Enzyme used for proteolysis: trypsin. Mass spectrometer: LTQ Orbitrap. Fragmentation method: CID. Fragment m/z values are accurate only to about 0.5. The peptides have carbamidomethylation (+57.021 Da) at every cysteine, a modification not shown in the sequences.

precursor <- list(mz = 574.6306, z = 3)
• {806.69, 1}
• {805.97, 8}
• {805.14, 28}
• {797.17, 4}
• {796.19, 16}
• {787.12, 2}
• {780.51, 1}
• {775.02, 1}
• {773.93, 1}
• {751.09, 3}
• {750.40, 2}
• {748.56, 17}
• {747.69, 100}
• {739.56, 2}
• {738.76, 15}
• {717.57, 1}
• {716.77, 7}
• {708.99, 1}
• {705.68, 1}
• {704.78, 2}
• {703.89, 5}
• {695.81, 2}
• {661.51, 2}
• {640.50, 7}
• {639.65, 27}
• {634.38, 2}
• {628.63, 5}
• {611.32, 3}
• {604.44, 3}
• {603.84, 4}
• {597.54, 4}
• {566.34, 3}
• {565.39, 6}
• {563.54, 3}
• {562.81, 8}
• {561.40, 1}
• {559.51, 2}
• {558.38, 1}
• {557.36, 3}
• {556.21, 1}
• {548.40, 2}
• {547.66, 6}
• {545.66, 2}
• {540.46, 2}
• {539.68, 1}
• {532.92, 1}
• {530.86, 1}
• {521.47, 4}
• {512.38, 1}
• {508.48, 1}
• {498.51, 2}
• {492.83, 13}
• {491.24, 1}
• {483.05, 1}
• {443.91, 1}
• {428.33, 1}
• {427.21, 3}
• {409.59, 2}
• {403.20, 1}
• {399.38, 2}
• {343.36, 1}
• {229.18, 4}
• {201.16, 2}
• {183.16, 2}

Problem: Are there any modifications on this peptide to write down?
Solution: Modifications to report: none.

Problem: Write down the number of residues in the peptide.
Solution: Number of residues: 15.

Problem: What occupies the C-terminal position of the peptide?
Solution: Lysine, K.

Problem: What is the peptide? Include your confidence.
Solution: LDSEACEVLFSKPVK
Reliability: 99%
Other possibilities: none

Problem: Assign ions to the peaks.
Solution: 427.21 is b4-H2O; 492.83 is y13-H2O³⁺; 603.84 is y10²⁺; 639.65 is y11²⁺; 703.89 is y12²⁺; 747.69 is y13²⁺; 796.19 is y14-H2O²⁺; 805.14 is y14²⁺ or b7

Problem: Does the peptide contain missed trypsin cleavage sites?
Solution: It has none.

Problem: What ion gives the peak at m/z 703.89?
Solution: The peak at m/z 703.89 is y12²⁺: the last 12 residues (EACEVLFSKPVK), charge 2+.